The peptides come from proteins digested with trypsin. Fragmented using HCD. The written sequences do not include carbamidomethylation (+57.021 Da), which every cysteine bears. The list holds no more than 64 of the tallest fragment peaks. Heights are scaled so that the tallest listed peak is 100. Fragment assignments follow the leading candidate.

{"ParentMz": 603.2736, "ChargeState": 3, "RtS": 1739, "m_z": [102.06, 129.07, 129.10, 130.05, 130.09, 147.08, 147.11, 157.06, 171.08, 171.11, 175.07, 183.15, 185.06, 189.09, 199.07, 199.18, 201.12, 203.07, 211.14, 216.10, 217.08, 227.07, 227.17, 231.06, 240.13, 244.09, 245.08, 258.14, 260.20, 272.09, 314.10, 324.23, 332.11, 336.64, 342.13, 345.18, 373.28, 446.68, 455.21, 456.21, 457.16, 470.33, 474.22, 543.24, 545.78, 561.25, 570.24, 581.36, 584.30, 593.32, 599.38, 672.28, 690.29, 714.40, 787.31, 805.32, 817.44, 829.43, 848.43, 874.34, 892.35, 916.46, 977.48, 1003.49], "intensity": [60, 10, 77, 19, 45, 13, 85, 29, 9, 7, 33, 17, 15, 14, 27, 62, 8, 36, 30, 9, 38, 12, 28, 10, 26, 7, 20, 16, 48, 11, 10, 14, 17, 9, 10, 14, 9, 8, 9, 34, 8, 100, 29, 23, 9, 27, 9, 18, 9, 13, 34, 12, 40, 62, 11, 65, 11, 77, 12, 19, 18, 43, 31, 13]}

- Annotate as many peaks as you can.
  470.33 (y(4)), 147.11 (y(1)), 129.10 (y(1)-H2O), 829.43 (y(7)), 805.32 (b(7)), 714.40 (y(6)), 199.18 (internal LI-CO), 102.06 (imm(E)), 260.20 (y(2)), 130.09 (y(1)-NH3), 916.46 (y(8)), 690.29 (b(6)), 217.08 (internal ES), 203.07 (internal DS), 456.21 (b(4)-H2O), 599.38 (y(5)), 175.07 (internal SS), 211.14 (internal PL), 157.06 (internal SS-H2O), 474.22 (b(4)), 227.17 (internal LI), 199.07 (internal ES-H2O), 561.25 (b(5)), 240.13 (b(2)-H2O), 543.24 (b(5)-H2O), 245.08 (internal ED), 874.34 (b(8)-H2O), 892.35 (b(8)), 581.36 (y(5)-H2O), 332.11 (internal SED), 183.15 (internal PL-CO), 258.14 (b(2)), 185.06 (internal DS-H2O), 189.09 (internal ES-CO), 324.23 (internal PLI), 345.18 (b(3)), 1003.49 (y(9)), 147.08 (internal SS-CO), 672.28 (b(6)-H2O), 227.07 (internal ED-H2O), 787.31 (b(7)-H2O), 231.06 (internal DD), 314.10 (internal SED-H2O), 342.13 (internal DEP), 373.28 (y(3)), 455.21 (internal DEPL), 336.64 (b(6)-H2O^2), 446.68 (b(8)^2), 457.16 (internal DDEP)

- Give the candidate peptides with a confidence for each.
  1) KESESEDSSDDEPLIK, probability 99%

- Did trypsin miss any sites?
  Yes: after K1 (1 in all).

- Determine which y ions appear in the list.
  y1, y2, y3, y4, y5, y6, y7, y8 and y9.